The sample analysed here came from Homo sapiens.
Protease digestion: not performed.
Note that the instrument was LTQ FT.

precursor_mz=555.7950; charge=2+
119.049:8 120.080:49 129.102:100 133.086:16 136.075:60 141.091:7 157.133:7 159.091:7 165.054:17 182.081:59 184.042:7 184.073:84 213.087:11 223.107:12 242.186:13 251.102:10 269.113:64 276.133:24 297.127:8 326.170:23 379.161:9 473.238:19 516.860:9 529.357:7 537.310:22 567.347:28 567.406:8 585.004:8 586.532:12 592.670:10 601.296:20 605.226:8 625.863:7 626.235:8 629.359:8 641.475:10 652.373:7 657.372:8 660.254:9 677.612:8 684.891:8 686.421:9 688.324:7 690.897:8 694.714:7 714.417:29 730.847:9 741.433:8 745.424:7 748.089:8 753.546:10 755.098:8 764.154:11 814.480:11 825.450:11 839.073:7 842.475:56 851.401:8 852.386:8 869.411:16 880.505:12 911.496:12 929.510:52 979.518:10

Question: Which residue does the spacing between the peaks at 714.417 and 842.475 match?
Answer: The separation is 128.058, consistent with glutamine (Q) at residue mass 128.059.

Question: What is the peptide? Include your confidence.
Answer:
1. KLPDIFQSY [very strong, 99%]

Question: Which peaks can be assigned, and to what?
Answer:
120.08 imm. F
136.08 imm. Y
182.08 y1
213.09 int. PD
242.19 b2
251.10 y2-H2O
269.11 y2
276.13 int. FQ
326.17 int. LPD
379.16 y3-H2O
473.24 int. PDIF
567.35 b5
601.30 int. PDIFQ
686.42 a6
688.32 int. PDIFQS
714.42 b6
814.48 a7
825.45 b7-NH3
842.48 b7
869.41 y7
911.50 b8-H2O
929.51 b8

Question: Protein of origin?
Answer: Protein FAM91A1 (FAM91A1, Q658Y4), residues 559 to 567 (shared; other genes: 1).